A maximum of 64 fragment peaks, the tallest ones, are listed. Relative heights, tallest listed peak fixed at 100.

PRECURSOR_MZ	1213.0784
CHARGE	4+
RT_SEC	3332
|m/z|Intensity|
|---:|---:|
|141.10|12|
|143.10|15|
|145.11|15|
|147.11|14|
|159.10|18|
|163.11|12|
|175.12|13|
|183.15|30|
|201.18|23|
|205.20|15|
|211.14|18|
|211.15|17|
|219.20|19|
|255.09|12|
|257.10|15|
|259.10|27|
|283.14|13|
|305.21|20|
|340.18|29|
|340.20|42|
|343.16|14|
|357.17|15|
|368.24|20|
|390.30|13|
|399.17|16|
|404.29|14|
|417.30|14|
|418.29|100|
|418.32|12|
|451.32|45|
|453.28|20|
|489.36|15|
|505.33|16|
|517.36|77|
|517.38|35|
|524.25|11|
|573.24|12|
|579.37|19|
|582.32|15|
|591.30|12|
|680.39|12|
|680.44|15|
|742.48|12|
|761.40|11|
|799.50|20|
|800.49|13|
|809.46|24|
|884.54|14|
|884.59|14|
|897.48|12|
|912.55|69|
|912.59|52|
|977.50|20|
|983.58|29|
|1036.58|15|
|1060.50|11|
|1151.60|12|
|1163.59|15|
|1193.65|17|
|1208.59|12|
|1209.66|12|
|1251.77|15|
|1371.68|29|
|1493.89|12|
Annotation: 451.32 is y(1) +K[iTRAQ8plex] | 579.37 is y(2) +Q | 809.46 is y(4) +ET | 1036.58 is y(6) +NI | 1151.60 is y(7) +D | 1371.68 is y(9) +YG | 418.29 is b(1) +[iTRAQ8plex]-I | 517.36 is b(2) +V | 742.48 is b(4) +PQ | 799.50 is b(5) +G | 912.59 is b(6) +I | 1251.77 is b(9) +PLE | 1493.89 is b(11) +IE | 390.30 is a(1) | 489.36 is a(2) | 884.59 is a(6) | 1208.59 is precursor-18^4+ | 283.14 is int(PQG) | 340.18 is int(PLE)
Best match: [iTRAQ8plex]-IVPQGIPLEIEFSDENPLEC[Carbamidomethyl]ASSSEWM[Oxidation]VYGDNIETQK[iTRAQ8plex]
Certainty: high, 90%
Not ruled out: nothing close
Mods: an iTRAQ 8-plex tag on the N-terminus, carbamidomethylation on C20, oxidation on M27 and an iTRAQ 8-plex tag on K37 | Formula: C199[13C]14H330N50[15N]2O72S2 | Calculated monoisotopic mass: 4848.3611 Da | Bonds covered: 13 of 36 | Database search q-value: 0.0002 | Residues the ladder does not order: P3-Q4, P7-E9, I10-E11, F12-V28, Y29-G30, N32-I33, E34-T35

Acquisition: The sample analysed here came from Arachis hypogaea. Sample conditions: run type: fraction series; material: shell; extract: high-pH reversed-phase peptide fraction; itraq channels: mixed treatment conditions. Digestion enzyme: trypsin. Recorded on TripleTOF 5600.